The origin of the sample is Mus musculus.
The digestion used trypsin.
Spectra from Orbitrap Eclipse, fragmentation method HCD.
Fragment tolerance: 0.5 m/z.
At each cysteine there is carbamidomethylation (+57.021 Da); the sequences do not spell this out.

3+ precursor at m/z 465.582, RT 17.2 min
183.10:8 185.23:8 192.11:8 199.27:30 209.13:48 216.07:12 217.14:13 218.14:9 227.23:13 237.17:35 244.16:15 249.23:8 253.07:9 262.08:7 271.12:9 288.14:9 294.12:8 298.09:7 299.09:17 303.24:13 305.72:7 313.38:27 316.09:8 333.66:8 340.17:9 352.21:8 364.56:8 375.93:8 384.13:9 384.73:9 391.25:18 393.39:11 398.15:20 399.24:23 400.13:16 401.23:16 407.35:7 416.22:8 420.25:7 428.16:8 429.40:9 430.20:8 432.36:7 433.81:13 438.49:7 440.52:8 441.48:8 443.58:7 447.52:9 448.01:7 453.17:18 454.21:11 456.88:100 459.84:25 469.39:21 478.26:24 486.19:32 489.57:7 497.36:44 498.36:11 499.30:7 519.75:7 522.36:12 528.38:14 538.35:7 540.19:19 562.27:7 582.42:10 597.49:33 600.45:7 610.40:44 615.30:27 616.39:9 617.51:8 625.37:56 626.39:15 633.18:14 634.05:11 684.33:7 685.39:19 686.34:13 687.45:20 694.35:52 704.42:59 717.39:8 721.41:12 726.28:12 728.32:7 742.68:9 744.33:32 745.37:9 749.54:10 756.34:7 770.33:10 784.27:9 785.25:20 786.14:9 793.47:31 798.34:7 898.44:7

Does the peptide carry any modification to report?
None.

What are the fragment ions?
y5^3 (209.13), y2-H2O (244.16), b4^2 (249.23), y2 (262.08), b5^2 (305.72), y5^2 (313.38), y6^2 (393.39), y3 (399.24), precursor-H2O^3 (459.84), b4 (497.36), b4 isotope (498.36), y4 (528.38), b5 (610.40), y5 (625.37), y5 isotope (626.39), y6 (785.25), y6 isotope (786.14), y7 (898.44)

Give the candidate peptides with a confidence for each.
1) RLQVLCPEHSR | 0.99